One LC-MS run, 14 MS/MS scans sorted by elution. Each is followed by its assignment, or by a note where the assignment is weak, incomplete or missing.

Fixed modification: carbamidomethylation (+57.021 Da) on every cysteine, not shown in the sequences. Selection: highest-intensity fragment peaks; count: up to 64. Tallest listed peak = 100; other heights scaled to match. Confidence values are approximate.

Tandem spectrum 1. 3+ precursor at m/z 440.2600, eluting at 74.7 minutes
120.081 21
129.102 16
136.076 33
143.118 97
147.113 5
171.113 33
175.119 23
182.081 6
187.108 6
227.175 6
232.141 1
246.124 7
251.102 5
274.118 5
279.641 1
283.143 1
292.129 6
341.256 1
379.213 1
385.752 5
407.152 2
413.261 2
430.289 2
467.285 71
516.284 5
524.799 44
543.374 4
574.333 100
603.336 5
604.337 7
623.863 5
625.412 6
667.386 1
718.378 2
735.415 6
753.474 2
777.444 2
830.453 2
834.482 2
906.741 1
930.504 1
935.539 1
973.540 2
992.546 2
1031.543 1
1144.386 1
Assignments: imm Y (136.076), a2 (143.118), b2 (171.113), y1 (175.119), int YQ (292.129), y6^2 (385.752), y3-17 (413.261), y3 (430.289), y7^2 (467.285), y8-17^2 (516.284), y8^2 (524.799), y4 (543.374), y9^2 (574.333), y10^2 (623.863), y5-17 (625.412), y6-17 (753.474)
Ranking:
- AVVDYQVLVRR with an M+1 precursor - confident, 99%

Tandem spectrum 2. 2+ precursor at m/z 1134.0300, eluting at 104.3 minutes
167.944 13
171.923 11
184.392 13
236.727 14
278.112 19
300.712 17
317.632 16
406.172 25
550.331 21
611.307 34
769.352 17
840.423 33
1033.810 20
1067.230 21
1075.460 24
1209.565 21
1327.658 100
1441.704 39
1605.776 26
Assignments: b2 (278.112), b3 (406.172), y5 (611.307), y8 (840.423), y12 (1327.658), y13 (1441.704)
Ranking:
- NYQQQYNPYNIASATTAYR with an M+1 precursor - fairly confident, 85%

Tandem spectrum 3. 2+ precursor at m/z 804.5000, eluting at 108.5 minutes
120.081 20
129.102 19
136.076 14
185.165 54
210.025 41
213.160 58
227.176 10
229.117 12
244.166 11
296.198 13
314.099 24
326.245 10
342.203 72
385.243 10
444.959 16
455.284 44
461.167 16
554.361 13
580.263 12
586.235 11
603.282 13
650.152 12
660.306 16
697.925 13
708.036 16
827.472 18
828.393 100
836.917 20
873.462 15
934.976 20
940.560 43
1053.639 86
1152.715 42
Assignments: y1-18 (129.102), a2 (185.165), b2 (213.160), int IL (227.176), int VE (229.117), int PVV (296.198), int LVI (326.245), b3 (342.203), b4 (455.284), b5 (554.361), y12^2 (697.925), y7 (827.472), y8 (940.560), y9 (1053.639), y10 (1152.715)
Ranking:
- LVELVILDRPVVNK with an M+1 precursor - fairly confident, 90%

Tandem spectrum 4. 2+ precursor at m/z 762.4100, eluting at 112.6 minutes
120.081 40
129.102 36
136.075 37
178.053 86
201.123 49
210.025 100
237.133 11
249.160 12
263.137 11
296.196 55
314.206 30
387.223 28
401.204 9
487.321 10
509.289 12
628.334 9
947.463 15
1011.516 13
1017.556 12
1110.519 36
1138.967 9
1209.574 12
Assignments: y1-18 (129.102), imm Y (136.075), b2 (201.123), b3-18 (296.196), b3 (314.206), y4 (487.321), y8 (947.463), y9 (1110.519)
Ranking:
- LSIVYDTEDNLIK with an M+1 precursor - fairly confident, 90%

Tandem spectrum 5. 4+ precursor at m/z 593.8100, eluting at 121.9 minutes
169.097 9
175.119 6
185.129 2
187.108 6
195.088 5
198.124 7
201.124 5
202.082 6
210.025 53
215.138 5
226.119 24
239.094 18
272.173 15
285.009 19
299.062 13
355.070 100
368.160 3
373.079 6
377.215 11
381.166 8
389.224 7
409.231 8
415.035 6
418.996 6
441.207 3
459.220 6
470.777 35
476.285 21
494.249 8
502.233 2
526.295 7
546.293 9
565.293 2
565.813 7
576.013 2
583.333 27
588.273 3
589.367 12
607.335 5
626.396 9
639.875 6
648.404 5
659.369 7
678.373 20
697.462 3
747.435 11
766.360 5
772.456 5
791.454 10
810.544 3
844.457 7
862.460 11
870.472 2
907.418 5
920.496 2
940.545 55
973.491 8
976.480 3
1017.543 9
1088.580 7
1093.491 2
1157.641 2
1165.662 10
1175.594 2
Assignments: b2-18 (169.097), y1 (175.119), b2 (187.108), y2 (272.173), y10^3 (389.224), y3 (409.231), b5-18 (441.207), b5 (459.220), y8^2 (470.777), int SDWL (502.233), y9-17^2 (526.295), y4 (546.293), y10^2 (583.333), b6-18 (588.273), y11^2 (639.875), y5 (659.369), y6 (772.456), b9 (907.418), y8 (940.545), b18-17^2 (973.491), b10 (1093.491), y10 (1165.662)
Ranking:
- SVSNAFVSDWLPQPAILHHPR with an M+1 precursor - confident, 99%

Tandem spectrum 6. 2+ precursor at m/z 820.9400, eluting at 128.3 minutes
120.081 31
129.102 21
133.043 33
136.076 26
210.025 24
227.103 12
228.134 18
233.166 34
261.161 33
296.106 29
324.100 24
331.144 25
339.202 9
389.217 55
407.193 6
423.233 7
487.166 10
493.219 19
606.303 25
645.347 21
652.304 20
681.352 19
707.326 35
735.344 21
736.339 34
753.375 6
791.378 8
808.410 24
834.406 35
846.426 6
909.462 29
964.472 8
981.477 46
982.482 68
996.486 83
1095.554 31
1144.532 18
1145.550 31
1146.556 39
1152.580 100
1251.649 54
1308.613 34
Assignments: imm F (120.081), imm Y (136.076), int QV (228.134), a2 (233.166), b2 (261.161), b3 (389.217), y6 (645.347), y13-18^2 (681.352), y7-17 (791.378), y7 (808.410), y8 (909.462), y9 (996.486), y10 (1095.554), y11 (1152.580), y12 (1251.649)
Ranking:
- FLQVGVSTYGGGIWR with an M+1 precursor - confident, 99%

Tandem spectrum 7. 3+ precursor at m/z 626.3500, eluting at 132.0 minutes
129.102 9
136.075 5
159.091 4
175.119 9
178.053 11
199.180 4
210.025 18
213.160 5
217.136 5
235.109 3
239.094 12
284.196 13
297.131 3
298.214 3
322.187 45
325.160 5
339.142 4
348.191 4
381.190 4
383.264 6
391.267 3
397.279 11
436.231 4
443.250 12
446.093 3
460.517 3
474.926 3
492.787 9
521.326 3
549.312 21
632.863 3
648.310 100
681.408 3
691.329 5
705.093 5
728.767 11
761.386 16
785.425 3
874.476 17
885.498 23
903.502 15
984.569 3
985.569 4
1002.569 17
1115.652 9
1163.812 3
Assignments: y1 (175.119), int VL (213.160), b3 (322.187), b4 (436.231), b9-18^2 (443.250), b10-18^2 (492.787), b5 (549.312), y6 (648.310), y7 (761.386), y8 (874.476), b9-18 (885.498), b9 (903.502), b10-18 (984.569), b10-18 M+1 (985.569), b10 (1002.569), b11 (1115.652)
Ranking:
- LHANLPLGSVLLPGGDFR with an M+1 precursor - fairly confident, 90%

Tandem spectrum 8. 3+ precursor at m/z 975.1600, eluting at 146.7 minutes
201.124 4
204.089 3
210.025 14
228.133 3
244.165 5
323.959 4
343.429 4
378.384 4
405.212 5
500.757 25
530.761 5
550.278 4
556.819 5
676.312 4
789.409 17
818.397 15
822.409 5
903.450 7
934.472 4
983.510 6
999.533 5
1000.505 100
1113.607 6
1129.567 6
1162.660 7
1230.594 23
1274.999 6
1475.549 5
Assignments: int VT (201.124), b4 (405.212), y11^2 (500.757), b8 (789.409), y10 (903.450), y11 (1000.505), y13 (1230.594)
Ranking:
- YLGALAAEPIIASYCVTEPGAGSDVNGVK with an M+1 precursor - fairly confident, 90%

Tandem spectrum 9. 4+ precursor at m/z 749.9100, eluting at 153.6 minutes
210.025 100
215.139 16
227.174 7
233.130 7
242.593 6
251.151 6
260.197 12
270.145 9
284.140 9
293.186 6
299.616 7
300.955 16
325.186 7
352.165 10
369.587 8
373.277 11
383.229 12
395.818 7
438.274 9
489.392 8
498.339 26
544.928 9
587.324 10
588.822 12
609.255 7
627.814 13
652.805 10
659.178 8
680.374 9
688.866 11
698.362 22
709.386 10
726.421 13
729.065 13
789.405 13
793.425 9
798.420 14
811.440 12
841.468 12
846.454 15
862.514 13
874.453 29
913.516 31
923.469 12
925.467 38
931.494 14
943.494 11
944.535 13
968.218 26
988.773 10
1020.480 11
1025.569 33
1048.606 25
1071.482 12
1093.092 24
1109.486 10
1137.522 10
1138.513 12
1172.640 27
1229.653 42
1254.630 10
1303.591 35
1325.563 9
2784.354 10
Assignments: y2 (260.197), int PTA (270.145), int LPGG (325.186), int FGF (352.165), y3 (373.277), int PTAL (383.229), b7-18 (680.374), y13^2 (688.866), b7 (698.362), y22^3 (729.065), y15^2 (789.405), b8 (811.440), y17^2 (874.453), y10 (1025.569), y22^2 (1093.092), y11 (1172.640), y12 (1229.653)
Ranking:
- VVTEPTALPGGLIGINSFGFGGSNTHVILK with an M+1 precursor - fairly confident, 90%

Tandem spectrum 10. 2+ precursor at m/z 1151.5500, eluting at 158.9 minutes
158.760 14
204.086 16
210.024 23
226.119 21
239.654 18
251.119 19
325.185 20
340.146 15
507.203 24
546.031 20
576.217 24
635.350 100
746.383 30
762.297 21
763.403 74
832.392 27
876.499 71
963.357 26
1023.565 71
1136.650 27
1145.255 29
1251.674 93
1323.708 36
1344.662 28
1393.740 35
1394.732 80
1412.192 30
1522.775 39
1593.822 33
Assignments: a2 (251.119), b6 (507.203), b7-18 (576.217), y6 (635.350), y7-17 (746.383), b9-17 (762.297), y7 (763.403), y8 (876.499), y9 (1023.565), y10 (1136.650), y11 (1251.674), y13 (1393.740), y13 M+1 (1394.732), y14 (1522.775), y15 (1593.822)
Ranking:
- MFGGGGSNAEAADLFIQGGNLFK with an M+1 precursor - leaning, 80%
- MFGGGGSN(deam)AEAADLFIQGGNLFK - doubtful, 10%
Deamidation and a 13C precursor both add about 1 Da.

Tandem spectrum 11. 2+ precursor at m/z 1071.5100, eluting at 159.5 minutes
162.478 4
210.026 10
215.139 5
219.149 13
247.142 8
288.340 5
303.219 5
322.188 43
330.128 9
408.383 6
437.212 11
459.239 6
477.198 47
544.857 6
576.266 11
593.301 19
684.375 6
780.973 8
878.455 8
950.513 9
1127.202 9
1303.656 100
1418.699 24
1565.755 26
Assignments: int TI (215.139), a2 (219.149), b2 (247.142), y2 (322.188), int VDD (330.128), y3 (437.212), b4 (477.198), b5 (576.266), y5 (593.301), y12 (1303.656), y13 (1418.699), y14 (1565.755)
Ranking:
- FVDDVFDPEQAATIGVDFR with an M+1 precursor - fairly confident, 90%

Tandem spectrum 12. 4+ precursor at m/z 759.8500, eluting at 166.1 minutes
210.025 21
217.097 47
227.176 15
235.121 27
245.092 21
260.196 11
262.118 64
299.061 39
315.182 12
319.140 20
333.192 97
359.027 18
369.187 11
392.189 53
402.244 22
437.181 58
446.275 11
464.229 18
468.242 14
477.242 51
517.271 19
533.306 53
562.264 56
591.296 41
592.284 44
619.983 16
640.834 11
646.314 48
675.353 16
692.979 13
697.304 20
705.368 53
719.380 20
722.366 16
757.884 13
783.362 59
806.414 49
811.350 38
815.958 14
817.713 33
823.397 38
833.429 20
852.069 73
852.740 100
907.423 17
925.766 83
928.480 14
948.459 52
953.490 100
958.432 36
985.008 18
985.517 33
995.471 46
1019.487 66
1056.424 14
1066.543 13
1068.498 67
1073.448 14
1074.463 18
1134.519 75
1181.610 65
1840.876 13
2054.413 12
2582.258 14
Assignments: b2-17 (245.092), b2 (262.118), b3 (319.140), y6^2 (392.189), y3 (402.244), y8-18^2 (468.242), y8^2 (477.242), y4 (517.271), y10^2 (591.296), y11^2 (640.834), y5 (646.314), b6 (697.304), y12^2 (722.366), y13^2 (757.884), y6 (783.362), y14^2 (823.397), y22^3 (852.069), y8 (953.490), y9 (1068.498), y10 (1181.610)
Ranking:
- FNGYSQQDAHELMAYVLDGLHEDLNR with an M+1 precursor - leaning, 65%
- FNGYSQQ(deam)DAHELMAYVLDGLHEDLNR - doubtful, 20%
- FNGYSQ(deam)QDAHELMAYVLDGLHEDLNR - doubtful, 10%
Deamidation and a 13C precursor both add about 1 Da.

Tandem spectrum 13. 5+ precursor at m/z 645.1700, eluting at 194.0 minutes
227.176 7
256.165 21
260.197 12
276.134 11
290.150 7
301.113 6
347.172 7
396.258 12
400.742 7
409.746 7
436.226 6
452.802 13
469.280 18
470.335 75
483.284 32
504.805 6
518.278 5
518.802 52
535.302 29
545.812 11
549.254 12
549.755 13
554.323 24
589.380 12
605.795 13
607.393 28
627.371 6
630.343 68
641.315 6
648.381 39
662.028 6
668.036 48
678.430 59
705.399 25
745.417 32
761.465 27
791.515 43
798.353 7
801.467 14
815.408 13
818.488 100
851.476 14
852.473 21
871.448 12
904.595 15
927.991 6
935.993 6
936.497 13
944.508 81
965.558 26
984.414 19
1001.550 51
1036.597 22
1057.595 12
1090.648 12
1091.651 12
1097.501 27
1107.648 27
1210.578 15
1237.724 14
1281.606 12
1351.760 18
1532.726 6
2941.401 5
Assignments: int LL (227.176), int AAL (256.165), y2 (260.197), int GFA (276.134), int FAA (290.150), int GEN (301.113), int GFAA (347.172), y7^2 (396.258), b8-18^2 (400.742), b8^2 (409.746), b4 (436.226), y8^2 (452.802), y4 (470.335), b9^2 (483.284), b5-17 (518.278), b10^2 (518.802), b5 (535.302), b11-17^2 (545.812), b11^2 (554.323), y5 (607.393), b6 (648.381), b19^3 (662.028), y6 (678.430), y19^3 (705.399), b7 (761.465), y7 (791.515), b8-17 (801.467), b8 (818.488), y15^2 (851.476), y8 (904.595), y17-17^2 (935.993), y17-17^2 M+1 (936.497), y17^2 (944.508), b9 (965.558), b10 (1036.597), y19^2 (1057.595), y10 (1090.648), y10 M+1 (1091.651), b11 (1107.648), y11 (1237.724), y12 (1351.760)
Ranking:
- QVHAVLLGFAALLGENVHNFGELLAHPILK with an M+1 precursor - fairly confident, 95%

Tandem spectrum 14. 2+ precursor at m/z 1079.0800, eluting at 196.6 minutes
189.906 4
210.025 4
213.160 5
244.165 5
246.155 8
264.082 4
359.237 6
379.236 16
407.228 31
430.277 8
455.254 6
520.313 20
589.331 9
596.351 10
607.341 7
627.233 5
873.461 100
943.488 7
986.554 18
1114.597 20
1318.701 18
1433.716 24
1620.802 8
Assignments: int VL (213.160), y2 (246.155), y3 (359.237), b4-17 (407.228), y4 (430.277), b5-17 (520.313), b6-17 (607.341), y8 (873.461), y9 (986.554), y10 (1114.597), y12 (1318.701), y13 (1433.716)
Ranking:
- QVPVLSVDGFQIPQSMAIAR with an M+1 precursor - fairly confident, 85%
- Q(deam)VPVLSVDGFQIPQSMAIAR - doubtful, 5%
Deamidation and a 13C precursor both add about 1 Da.

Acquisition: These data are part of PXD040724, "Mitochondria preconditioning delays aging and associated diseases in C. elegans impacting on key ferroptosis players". Species of origin: Caenorhabditis elegans. The study asks whether mild iron depletion, through frataxin silencing or the iron chelator bipyridine, protects C. elegans against hypoxia-, age- and proteotoxicity-induced neuromuscular decline, possibly by counteracting ferroptosis. Proteomics of worm lysates was used to examine the mechanism. Recorded for this sample: material: whole worms; extract: tryptic digest of worm lysate. Proteins were proteolysed with trypsin. Mass spectrometer used: Q Exactive.